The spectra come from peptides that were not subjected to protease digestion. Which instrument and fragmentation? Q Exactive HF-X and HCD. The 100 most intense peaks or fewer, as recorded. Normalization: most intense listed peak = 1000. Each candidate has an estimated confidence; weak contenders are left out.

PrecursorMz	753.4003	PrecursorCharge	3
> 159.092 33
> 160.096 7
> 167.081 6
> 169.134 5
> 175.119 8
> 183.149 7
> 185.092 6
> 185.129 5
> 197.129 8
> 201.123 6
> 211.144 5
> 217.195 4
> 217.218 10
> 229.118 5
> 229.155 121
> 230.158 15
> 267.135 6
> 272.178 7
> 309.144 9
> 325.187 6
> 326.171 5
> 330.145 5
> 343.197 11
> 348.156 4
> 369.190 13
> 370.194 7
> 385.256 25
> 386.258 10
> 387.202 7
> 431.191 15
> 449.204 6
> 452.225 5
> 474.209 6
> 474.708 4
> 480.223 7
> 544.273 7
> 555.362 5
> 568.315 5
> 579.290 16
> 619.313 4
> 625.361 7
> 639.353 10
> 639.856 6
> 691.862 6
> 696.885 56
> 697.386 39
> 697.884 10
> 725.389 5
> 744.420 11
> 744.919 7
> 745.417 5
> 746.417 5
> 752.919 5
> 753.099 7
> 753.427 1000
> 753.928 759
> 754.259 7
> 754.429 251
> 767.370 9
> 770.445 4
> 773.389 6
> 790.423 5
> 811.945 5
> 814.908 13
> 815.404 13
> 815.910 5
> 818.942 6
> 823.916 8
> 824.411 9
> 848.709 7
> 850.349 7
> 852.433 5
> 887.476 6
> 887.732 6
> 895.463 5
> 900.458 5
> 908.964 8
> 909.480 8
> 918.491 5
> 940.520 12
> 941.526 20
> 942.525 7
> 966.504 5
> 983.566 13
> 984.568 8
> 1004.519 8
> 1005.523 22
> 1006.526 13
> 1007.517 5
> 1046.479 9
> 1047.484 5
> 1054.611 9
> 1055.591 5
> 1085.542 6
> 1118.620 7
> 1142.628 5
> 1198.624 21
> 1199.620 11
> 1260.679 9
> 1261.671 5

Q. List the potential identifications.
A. IDNHVKYSQLPSYTIGVNPL
Confidence in the match: secure
Alternatives: nothing close

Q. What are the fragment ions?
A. 201.123 is a(2), 211.144 is y(2)-18, 229.118 is b(2), 229.155 is y(2), 230.158 is y(2) M+1, 325.187 is y(3)-18, 326.171 is y(3)-17, 330.145 is int PSY-18, 343.197 is y(3), 348.156 is int PSY, 449.204 is int PSYT, 452.225 is a(4), 480.223 is b(4), 579.290 is b(5), 619.313 is int PSYTIG, 639.353 is y(17)^3+, 691.862 is b(12)^2+, 773.389 is b(13)^2+, 814.908 is b(14)-18^2+, 815.404 is b(14)-18^2+ M+1, 815.910 is b(14)-18^2+ M+2, 823.916 is b(14)^2+, 824.411 is b(14)^2+ M+1, 852.433 is b(7)-18, 900.458 is b(16)-17^2+, 908.964 is b(16)^2+, 1085.542 is b(9), 1198.624 is b(10), 1199.620 is b(10) M+1
Probable second peptide in the scan: LSWISM(+15.99)NTGIPIR, charge 2, m/z 752.40; its peaks: 175.119 is y(1), 385.256 is y(3), 387.202 is b(3), 555.362 is y(5), 1004.519 is y(9)